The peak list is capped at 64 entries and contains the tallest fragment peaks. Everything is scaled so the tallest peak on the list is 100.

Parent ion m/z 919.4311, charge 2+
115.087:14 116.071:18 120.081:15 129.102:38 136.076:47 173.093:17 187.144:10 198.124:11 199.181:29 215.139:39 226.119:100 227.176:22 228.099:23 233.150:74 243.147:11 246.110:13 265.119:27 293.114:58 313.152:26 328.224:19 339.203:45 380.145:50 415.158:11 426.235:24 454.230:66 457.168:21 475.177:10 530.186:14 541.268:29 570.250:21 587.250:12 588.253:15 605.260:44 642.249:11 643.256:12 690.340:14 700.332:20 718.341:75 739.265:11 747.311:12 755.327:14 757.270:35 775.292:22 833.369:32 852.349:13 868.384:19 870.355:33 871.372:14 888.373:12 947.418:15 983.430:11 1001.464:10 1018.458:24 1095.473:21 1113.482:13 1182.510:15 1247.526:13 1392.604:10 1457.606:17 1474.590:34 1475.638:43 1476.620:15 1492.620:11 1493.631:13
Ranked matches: {"YESPQIDGGAGGDSGTLLT": "confident, 99%"}
Modified residues: none
Elemental formula: C77H120N20O32
Mass error: +5.4 ppm
Matched intensity: 51%
Bonds covered: 10 of 18
From protein: Band 4.1-like protein 2 (EPB41L2, O43491)
Location: 906-924
Protein's organism: Homo sapiens
Measured neutral mass: 1836.848 Da
Interpreted peaks:
y_2: 233.150
b_2: 293.114
b_3: 380.145
b_5: 605.260
b_6: 718.341
b_7: 833.369
b_9: 947.418
b_10: 1018.458
b_13: 1247.526
b_16: 1492.620
y_2-H2O: 215.139
y_3-H2O: 328.224
b_5-H2O: 587.250
b_6-H2O: 700.332
b_16-H2O: 1474.590
a_2: 265.119
SGT-H2O internal: 228.099
SGT internal: 246.110
SPQ internal: 313.152
PQI internal: 339.203
SPQI internal: 426.235
PQID internal: 454.230
immonium Y: 136.076
b_16 M+1: 1493.631

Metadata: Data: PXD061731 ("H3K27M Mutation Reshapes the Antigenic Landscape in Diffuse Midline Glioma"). Sample species: Homo sapiens. Recorded for this sample: strain: BT245; material: cells; genotype: H3K27M knockout (mutant H3F3A allele disrupted); health: diffuse midline glioma, H3K27-altered; treatment: untreated; medium: tumour stem medium; extract: HLA class I immunoprecipitation (W6/32). Digestion protocol: none (no protease). Acquisition: HCD on Orbitrap Exploris 480.